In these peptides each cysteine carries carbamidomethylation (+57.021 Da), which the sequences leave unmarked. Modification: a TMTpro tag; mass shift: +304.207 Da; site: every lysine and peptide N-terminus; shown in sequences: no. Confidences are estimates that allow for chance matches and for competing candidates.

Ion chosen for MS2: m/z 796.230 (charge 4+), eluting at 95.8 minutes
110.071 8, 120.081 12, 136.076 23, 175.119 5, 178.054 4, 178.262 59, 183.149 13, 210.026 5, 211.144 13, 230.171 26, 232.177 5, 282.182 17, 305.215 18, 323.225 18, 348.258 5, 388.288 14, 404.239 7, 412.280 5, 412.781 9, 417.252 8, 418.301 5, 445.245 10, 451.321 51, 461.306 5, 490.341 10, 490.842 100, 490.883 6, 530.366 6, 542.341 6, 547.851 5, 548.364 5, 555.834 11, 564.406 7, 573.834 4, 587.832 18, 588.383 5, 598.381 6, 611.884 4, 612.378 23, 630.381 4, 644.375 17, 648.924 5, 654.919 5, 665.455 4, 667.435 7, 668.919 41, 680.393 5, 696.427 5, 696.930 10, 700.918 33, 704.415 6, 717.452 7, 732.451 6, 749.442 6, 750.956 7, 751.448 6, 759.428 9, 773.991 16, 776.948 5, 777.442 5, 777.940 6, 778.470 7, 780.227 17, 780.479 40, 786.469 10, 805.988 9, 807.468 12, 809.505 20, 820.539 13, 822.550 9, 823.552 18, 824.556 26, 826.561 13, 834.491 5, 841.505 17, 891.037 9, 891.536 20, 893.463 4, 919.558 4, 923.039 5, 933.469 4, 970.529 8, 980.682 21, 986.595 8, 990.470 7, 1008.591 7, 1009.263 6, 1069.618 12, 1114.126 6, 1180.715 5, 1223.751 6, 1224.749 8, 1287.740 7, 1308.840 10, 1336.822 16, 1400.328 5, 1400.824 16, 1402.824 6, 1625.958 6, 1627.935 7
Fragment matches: 490.842 [y3²⁺], 451.321 [y1], 780.479 [prec-CH4SO⁴⁺ isotope], 700.918 [b9²⁺], 136.076 [immonium Y], 980.682 [y3], 891.536 [y10²⁺], 305.215 [intact tag], 587.832 [b7²⁺], 644.375 [b8²⁺], 282.182 [int(PLA)], 780.227 [prec-CH4SO⁴⁺], 841.505 [b12²⁺], 1400.824 [b9], 1336.822 [b9-CH4SO], 786.469 [y8²⁺], 445.245 [int(PLAY)], 805.988 [b11²⁺], 1224.749 [y5], 750.956 [y7²⁺], 1287.740 [b8], 1223.751 [b8-CH4SO], 749.442 [b10²⁺], 704.415 [b3-NH3], 834.491 [y9-NH3²⁺], 923.039 [b13²⁺], 548.364 [y4²⁺]
Call: M[+15.9949]LRPLNELLPLAYIEDPKK (secure, 99%)
PTMs: oxidation on M1
Molecular formula: C128[13C]21H248N28[15N]6O38S
Bond coverage: 11 of 18
Protein: Murinoglobulin-1 (Mug1, P28665)
Protein's organism: Mus musculus
Precursor neutral mass: 3180.891 Da

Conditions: The sample originates from Mus musculus. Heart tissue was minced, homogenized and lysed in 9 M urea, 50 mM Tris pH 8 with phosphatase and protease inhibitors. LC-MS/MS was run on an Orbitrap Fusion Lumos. Experimental condition: material: heart. Protease for the digest: trypsin. Measured on Orbitrap Fusion Lumos (HCD).